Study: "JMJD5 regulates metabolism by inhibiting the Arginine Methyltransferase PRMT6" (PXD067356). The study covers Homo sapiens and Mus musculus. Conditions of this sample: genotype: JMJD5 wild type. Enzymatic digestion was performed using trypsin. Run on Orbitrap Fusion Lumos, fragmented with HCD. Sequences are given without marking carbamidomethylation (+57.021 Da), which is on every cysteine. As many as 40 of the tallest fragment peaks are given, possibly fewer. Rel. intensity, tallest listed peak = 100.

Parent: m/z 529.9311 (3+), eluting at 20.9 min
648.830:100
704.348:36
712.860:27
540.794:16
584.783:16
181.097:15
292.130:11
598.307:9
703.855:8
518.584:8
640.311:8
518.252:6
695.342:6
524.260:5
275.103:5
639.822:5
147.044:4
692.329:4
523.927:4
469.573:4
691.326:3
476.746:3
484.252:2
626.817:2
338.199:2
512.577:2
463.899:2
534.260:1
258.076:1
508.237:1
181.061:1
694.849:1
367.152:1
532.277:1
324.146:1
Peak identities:
y5 2+ 338.199
y7 2+ +YE 484.252
y8 2+ +L 540.794
y9 2+ +D 598.307
y10 2+ +T 648.830
y11 2+ +Q 712.860
b2 +YQ 292.130
y8-NH3 2+ 532.277
y10-H2O 2+ 639.822
y11-H2O 2+ 703.855
y11-NH3 2+ 704.348
b2-NH3 275.103
precursor-H2O 3+ 523.927
precursor-NH3 3+ 524.260
Possible identities:
* YQTDLYERERSK (confidence 99%)
Chemical formula: C68H106N20O24 | Bonds covered: 6 of 11 | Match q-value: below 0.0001 | Source protein: Peptidyl-prolyl cis-trans isomerase-like 4 (PPIL4, Q8WUA2) | Protein positions: 461-472 | Taxon: Homo sapiens | Precursor neutral mass: 1586.771 Da | Residues the ladder does not order: Y6-E7, R8-K12